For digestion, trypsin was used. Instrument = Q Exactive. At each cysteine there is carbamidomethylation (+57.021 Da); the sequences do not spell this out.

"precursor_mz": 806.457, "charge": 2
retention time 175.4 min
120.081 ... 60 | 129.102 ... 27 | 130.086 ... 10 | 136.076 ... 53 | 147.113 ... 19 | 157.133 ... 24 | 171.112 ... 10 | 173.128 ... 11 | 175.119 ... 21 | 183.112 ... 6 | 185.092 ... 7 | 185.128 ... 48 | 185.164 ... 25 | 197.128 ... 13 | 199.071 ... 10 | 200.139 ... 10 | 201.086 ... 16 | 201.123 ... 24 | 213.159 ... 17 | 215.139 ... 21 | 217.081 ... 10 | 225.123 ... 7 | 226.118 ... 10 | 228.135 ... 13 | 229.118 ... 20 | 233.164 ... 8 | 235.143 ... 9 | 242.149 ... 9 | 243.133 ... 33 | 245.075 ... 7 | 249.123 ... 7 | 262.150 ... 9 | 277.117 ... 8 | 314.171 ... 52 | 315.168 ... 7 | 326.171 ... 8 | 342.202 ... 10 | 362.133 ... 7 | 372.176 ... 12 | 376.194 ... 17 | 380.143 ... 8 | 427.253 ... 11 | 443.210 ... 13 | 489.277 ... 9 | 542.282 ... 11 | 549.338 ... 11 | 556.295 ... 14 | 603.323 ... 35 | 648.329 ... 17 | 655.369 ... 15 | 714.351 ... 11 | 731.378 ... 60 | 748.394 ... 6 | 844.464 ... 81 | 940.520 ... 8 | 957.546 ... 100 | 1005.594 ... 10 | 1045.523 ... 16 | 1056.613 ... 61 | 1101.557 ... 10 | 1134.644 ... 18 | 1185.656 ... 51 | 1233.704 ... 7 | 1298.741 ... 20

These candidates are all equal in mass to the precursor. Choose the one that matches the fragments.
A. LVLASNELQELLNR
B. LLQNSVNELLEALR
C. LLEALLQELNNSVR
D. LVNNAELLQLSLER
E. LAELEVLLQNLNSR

E - LAELEVLLQNLNSR. Matched b and y ions per candidate: 2 for A, 4 for B, 3 for C, 2 for D and 16 for E.

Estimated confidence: 99%
Fragment ions:
157.133  a2
175.119  y1
185.128  b2
185.164  internal VL-CO
200.139  internal NL-CO
201.086  internal AE
201.123  internal EV-CO
213.159  internal VL
215.139  internal EL-CO
225.123  internal EL-H2O
228.135  internal NL
229.118  internal EV
242.149  internal LQ
243.133  internal EL
262.150  y2
314.171  b3
315.168  internal LNS
342.202  internal LEV
372.176  internal ELE
376.194  y3
427.253  b4
443.210  internal AELE
489.277  y4
556.295  b5
603.323  y5
655.369  b6
714.351  y6-NH3
731.378  y6
844.464  y7
940.520  y8-NH3
957.546  y8
1056.613  y9
1185.656  y10
1298.741  y11